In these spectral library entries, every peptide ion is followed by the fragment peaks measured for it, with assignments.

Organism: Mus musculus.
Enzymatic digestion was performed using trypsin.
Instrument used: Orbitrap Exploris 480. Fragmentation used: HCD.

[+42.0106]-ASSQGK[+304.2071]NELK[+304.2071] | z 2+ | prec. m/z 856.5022
226.606 ... 0.185,
226.614 ... 0.311,
230.172 ... 0.432,
233.182 ... 0.132,
270.110 ... 0.087 <b3-H2O>,
305.216 ... 0.338 <tag ion>,
388.290 ... 0.209,
451.323 ... 0.586 <y1>,
564.407 ... 0.297 <y2>,
648.915 ... 0.188 <y6 2+>,
693.452 ... 0.167 <y3>,
756.459 ... 0.102 <y8 2+>,
799.977 ... 0.165 <y9 2+>,
807.495 ... 0.309 <y4>,
847.498 ... 0.095 <prec-H2O 2+>,
847.990 ... 0.181 <prec-NH3 2+>,
877.514 ... 0.089 <a6>,
905.508 ... 0.345 <b6>,
1019.550 ... 0.267 <b7>,
1120.599 ... 0.133 <a8>,
1140.700 ... 0.078,
1141.703 ... 0.121,
1148.593 ... 0.480 <b8>,
1233.686 ... 0.089 <a9>,
1261.680 ... 0.302 <b9>,
1279.694 ... 0.076,
1296.825 ... 0.077 <y6>,
1407.786 ... 0.150,
1443.829 ... 0.097,
1482.830 ... 0.192,
1533.847 ... 0.094,
1537.849 ... 0.119,
1538.854 ... 0.179,
1539.856 ... 0.211,
1549.870 ... 0.170,
1550.864 ... 0.444,
1551.859 ... 0.625,
1554.870 ... 0.488,
1555.873 ... 0.793,
1556.877 ... 1.000
Est. probability: 99%

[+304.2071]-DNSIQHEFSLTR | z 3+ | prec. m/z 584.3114
120.082 ... 0.056 <Imm-F>,
158.094 ... 0.057 <y1-NH3>,
173.130 ... 0.046,
175.120 ... 0.440 <y1>,
221.105 ... 0.103,
226.611 ... 0.230,
235.121 ... 0.048,
239.115 ... 0.074 <internal-HE-CO>,
249.100 ... 0.116 <internal-HE-H2O>,
253.131 ... 0.061,
259.142 ... 0.111 <y2-NH3>,
267.111 ... 0.145 <internal-HE>,
276.168 ... 0.054 <y2>,
302.159 ... 0.045,
305.216 ... 0.061 <tag ion>,
378.143 ... 0.052,
420.244 ... 0.154 <b1>,
445.233 ... 0.130 <y7 2+>,
451.323 ... 0.100,
476.286 ... 0.175 <y4>,
500.259 ... 0.047,
500.751 ... 0.045 <y8-NH3 2+>,
534.289 ... 0.345 <b2>,
551.328 ... 0.089,
564.788 ... 0.080 <b7 2+>,
593.326 ... 0.223 <a3>,
603.310 ... 0.212 <b3-H2O>,
621.321 ... 1.000 <b3>,
623.355 ... 0.631 <y5>,
706.411 ... 0.196 <a4>,
716.396 ... 0.059 <b4-H2O>,
734.408 ... 0.418 <b4>,
751.433 ... 0.047,
752.398 ... 0.721 <y6>,
834.472 ... 0.083 <a5>,
862.466 ... 0.324 <b5>,
889.458 ... 0.568 <y7>,
999.507 ... 0.060,
1000.492 ... 0.138 <y8-NH3>,
1017.518 ... 0.196 <y8>
Est. probability: 99%